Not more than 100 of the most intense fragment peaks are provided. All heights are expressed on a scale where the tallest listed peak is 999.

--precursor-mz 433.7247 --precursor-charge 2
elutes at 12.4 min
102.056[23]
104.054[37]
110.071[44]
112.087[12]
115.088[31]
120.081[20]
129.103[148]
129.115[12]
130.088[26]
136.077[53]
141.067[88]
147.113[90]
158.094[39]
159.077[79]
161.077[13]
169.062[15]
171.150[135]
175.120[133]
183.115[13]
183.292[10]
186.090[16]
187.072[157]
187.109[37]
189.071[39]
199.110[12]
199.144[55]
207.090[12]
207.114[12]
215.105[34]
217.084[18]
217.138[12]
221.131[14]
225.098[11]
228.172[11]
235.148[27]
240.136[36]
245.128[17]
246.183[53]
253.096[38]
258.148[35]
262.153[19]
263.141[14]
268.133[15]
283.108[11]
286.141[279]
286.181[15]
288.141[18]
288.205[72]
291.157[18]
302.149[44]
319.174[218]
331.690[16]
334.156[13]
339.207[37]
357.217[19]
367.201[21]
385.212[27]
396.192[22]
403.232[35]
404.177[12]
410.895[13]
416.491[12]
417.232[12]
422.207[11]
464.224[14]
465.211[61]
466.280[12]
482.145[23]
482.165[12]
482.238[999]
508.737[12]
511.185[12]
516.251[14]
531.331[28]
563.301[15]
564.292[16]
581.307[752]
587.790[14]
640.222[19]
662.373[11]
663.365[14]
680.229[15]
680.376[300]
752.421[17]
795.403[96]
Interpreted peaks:
* 482.238 = y4
* 581.307 = y5
* 680.376 = y6
* 286.141 = b3
* 319.174 = y3
* 187.072 = b2
* 171.150 = internal VV-CO
* 175.120 = y1
* 795.403 = y7
* 159.077 = a2
* 465.211 = y4-NH3
* 199.144 = internal VV
* 136.077 = immonium Y
* 302.149 = y3-NH3
* 158.094 = y1-NH3
* 187.109 = internal DV-CO
* 258.148 = a3
* 215.105 = internal DV
* 235.148 = internal VY-CO
* 385.212 = b4
* 367.201 = b4-H2O
* 357.217 = a4
* 262.153 = y2
* 291.157 = y5++
* 245.128 = y2-NH3
* 331.690 = y6-H2O++
* 563.301 = y5-H2O
* 268.133 = b3-H2O
* 169.062 = b2-H2O
* 263.141 = internal VY
* 464.224 = y4-H2O
* 112.087 = immonium R-NH3
* 129.115 = immonium R
ID: ADVVYGSR
How sure: 99%
Other possibilities: none found
Calculated monoisotopic mass: 865.4294 Da; Precursor error: +6.3 ppm; Cleavages seen: 7 of 7; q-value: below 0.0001; Stretches of unproven order: none

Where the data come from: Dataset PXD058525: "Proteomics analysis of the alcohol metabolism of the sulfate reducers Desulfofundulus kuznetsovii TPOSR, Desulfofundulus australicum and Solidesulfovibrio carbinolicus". Sample details: material: cells; genotype: wild type; treatment: electron donor: methanol; dose: 20 mM; medium: sulfate basal medium with cobalt and vitamin B12; time: mid-exponential phase. The protease used was trypsin. These are HCD spectra acquired on Orbitrap Exploris 480.